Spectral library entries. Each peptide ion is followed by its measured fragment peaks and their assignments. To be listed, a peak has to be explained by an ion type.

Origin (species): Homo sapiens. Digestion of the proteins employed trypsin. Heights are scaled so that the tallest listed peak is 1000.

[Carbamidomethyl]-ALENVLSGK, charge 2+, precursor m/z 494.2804
291.1650 (616) y3
343.1650 (203) int(ENV)
365.1916 (198) y7-NH3++
371.1996 (130) b3
485.2405 (269) b4
503.3211 (199) y5
584.3129 (109) b5
617.3692 (554) y6
728.3902 (153) y7-H2O
729.3965 (272) y7-NH3
746.4050 (1000) y7
859.4932 (641) y8
Match probability: 0.90